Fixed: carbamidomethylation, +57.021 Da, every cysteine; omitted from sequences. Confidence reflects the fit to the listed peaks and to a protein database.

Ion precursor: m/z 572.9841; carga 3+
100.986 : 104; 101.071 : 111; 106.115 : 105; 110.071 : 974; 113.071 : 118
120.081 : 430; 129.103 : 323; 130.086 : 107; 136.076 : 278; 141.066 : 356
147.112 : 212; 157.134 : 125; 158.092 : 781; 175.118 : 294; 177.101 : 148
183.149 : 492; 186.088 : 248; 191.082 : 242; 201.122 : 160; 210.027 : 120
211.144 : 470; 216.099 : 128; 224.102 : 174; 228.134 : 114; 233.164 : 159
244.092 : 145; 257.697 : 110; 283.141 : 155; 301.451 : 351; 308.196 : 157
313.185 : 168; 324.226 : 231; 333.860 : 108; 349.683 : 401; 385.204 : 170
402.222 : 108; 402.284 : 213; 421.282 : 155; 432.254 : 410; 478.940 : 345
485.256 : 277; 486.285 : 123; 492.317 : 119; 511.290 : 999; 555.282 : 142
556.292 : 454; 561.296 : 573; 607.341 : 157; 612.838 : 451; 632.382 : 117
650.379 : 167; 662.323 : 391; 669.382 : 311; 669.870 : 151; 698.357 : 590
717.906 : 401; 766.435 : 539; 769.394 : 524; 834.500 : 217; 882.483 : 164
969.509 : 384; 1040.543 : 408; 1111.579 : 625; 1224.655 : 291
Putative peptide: NAPPLLAASLAHEAVSR (0.99)
Elemental formula: C75H125N23O23
Calculated monoisotopic mass: 1715.9319 Da
Intensity explained: 68%
Bond coverage: 13 of 16
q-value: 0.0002
What each peak is: 175.12 -> y1 | 432.25 -> y4 | 561.30 -> y5 | 698.36 -> y6 | 349.68 -> y6 2+ | 769.39 -> y7 | 385.20 -> y7 2+ | 882.48 -> y8 | 969.51 -> y9 | 485.26 -> y9 2+ | 1040.54 -> y10 | 1111.58 -> y11 | 556.29 -> y11 2+ | 1224.66 -> y12 | 612.84 -> y12 2+ | 669.38 -> y13 2+ | 717.91 -> y14 2+ | 478.94 -> y14 3+ | 766.44 -> y15 2+ | 511.29 -> y15 3+ | 186.09 -> b2 | 283.14 -> b3 | 669.87 -> b14-H2O 2+ | 158.09 -> a2 | 183.15 -> internal PL-CO | 201.12 -> internal SL | 211.14 -> internal PL | 308.20 -> internal PPL | 324.23 -> internal PLL | 421.28 -> internal PPLL | 492.32 -> internal PPLLA | 110.07 -> Imm-H

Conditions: Derived from Sus scrofa domesticus. Proteolysis was carried out with trypsin. How were the spectra acquired? On Q Exactive HF, using HCD.